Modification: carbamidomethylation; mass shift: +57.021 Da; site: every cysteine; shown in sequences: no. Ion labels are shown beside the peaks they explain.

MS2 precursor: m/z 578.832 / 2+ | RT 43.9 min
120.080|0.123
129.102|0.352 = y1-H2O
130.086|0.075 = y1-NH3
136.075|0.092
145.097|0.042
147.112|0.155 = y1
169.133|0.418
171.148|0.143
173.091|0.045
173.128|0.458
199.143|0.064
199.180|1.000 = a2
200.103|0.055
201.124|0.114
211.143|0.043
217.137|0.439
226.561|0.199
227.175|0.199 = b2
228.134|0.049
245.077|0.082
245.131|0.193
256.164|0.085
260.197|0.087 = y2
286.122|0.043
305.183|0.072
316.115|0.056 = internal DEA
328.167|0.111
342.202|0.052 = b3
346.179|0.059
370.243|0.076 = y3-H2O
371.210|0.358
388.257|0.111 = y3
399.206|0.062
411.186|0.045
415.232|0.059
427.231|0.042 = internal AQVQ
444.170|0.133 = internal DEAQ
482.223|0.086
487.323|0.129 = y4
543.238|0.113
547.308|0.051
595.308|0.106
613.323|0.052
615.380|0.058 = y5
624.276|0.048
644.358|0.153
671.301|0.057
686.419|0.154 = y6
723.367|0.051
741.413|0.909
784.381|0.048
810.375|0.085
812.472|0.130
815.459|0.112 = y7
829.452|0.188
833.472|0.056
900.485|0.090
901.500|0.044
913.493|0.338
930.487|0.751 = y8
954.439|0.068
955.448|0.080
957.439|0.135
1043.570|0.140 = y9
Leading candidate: IIDEAQVQIK - 0.99
Monoisotopic mass: 1155.6499 Da
Bonds covered: 9 of 9
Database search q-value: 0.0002
Protein match: Type II secretory pathway, component PulD (Ferpe_1676, H9UDZ1)
Organism: Fervidobacterium pennivorans
Order not fixed by the main ion series: none
Probable co-eluting peptide: LMTAPPSEALK (2+), giving b2 245.13, b3 346.18, y5 547.31, y6 644.36, y7 741.41, y9 913.49

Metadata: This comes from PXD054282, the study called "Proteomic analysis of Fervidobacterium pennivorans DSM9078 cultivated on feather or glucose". Species: Fervidobacterium pennivorans DSM 9078. Sample details: strain: DSM 9078; genome: CP003260. Proteolytic enzyme: trypsin. Instrument = Orbitrap Exploris 480.